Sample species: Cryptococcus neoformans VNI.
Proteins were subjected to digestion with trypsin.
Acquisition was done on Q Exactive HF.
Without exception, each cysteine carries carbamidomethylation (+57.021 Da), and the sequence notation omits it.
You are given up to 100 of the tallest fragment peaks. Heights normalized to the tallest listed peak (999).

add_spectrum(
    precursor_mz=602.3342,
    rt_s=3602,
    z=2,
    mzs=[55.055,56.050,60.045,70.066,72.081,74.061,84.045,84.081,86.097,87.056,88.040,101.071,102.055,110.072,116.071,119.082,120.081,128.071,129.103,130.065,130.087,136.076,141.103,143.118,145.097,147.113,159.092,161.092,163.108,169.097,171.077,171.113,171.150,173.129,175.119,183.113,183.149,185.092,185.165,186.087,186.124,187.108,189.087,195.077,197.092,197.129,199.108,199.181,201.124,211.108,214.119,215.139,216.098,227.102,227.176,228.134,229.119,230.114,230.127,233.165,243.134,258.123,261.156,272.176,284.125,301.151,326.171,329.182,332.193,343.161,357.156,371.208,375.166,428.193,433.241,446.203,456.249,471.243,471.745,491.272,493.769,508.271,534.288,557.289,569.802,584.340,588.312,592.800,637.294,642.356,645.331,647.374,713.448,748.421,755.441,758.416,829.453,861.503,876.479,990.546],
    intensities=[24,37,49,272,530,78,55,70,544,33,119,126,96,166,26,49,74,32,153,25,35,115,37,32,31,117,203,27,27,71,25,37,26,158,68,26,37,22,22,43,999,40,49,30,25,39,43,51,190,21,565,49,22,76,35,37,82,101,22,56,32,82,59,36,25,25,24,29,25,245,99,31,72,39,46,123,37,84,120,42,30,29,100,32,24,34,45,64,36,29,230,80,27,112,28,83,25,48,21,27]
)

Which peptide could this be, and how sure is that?
NVELTLTTAGGK 0.99

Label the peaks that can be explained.
a(2) at 186.124; b(2) at 214.119; immonium L/I at 86.097; immonium V at 72.081; b(3) at 343.161; int(VE-CO) at 201.124; y(1)-H2O at 129.103; y(1) at 147.113; y(8) at 748.421; int(TAG) at 230.114; y(6) at 534.288; immonium E at 102.055; int(VE) at 229.119; y(7) at 647.374; immonium T at 74.061; immonium K-NH3 at 84.081; y(3) at 261.156; immonium E-H2O at 84.045; int(LT) at 215.139; y(9) at 861.503; y(5) at 433.241; int(AGG) at 186.087; y(2)-NH3 at 187.108; int(LT-H2O) at 197.129; b(4) at 456.249; y(1)-NH3 at 130.087; a(1) at 87.056; b(5) at 557.289; int(EL) at 243.134; y(10) at 990.546; y(4) at 332.193; b(2)-NH3 at 197.092; int(VE-H2O) at 211.108

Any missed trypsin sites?
Count: 0.

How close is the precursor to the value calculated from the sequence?
From the calculated m/z, 602.3326, an error of +2.6 ppm follows.

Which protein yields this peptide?
Endoribonuclease L-PSP (CNAG_06589, J9VTD0), residues 61 to 72.

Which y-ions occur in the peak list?
y1, y3, y4, y5, y6, y7, y8, y9 and y10.